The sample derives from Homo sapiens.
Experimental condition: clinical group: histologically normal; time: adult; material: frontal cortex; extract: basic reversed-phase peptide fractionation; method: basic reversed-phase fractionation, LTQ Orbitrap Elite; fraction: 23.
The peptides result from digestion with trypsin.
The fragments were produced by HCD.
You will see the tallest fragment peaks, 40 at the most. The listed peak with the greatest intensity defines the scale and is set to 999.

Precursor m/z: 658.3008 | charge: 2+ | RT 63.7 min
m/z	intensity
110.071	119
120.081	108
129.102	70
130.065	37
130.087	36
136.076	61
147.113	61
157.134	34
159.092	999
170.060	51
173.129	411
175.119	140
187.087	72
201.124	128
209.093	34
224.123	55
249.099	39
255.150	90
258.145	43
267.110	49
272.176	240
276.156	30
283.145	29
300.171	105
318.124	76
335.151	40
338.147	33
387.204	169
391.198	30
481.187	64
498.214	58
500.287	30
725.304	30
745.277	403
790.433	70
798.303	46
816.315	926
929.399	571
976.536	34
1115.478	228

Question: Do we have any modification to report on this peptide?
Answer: Affirmative: carbamidomethylation on C7 and carbamidomethylation on C9.

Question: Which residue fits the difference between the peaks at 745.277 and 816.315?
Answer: Observed difference: 71.038. Matching residue: alanine (A). Residue mass: 71.037.

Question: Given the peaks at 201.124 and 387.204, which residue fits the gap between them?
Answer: With a residue mass of 186.079, tryptophan (W) matches the gap of 186.080.

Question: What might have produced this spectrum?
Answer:
1. SLWLASC[+57.0215]YC[+57.0215]R [secure]

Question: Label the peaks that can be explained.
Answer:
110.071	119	unassigned
120.081	108	unassigned
129.102	70	unassigned
130.065	37	unassigned
130.087	36	unassigned
136.076	61	imm Y
147.113	61	unassigned
157.134	34	unassigned
159.092	999	imm W
170.060	51	unassigned
173.129	411	a2
175.119	140	y1
187.087	72	unassigned
201.124	128	b2
209.093	34	unassigned
224.123	55	unassigned
249.099	39	unassigned
255.150	90	unassigned
258.145	43	unassigned
267.110	49	unassigned
272.176	240	int. LW-CO
276.156	30	unassigned
283.145	29	unassigned
300.171	105	int. LW
318.124	76	y2-NH3
335.151	40	y2
338.147	33	unassigned
387.204	169	b3
391.198	30	unassigned
481.187	64	y3-NH3
498.214	58	y3
500.287	30	b4
725.304	30	unassigned
745.277	403	y5
790.433	70	unassigned
798.303	46	y6-H2O
816.315	926	y6
929.399	571	y7
976.536	34	unassigned
1115.478	228	y8

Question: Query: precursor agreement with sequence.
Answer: Referenced to the computed m/z of 658.2997, the error is +1.6 ppm.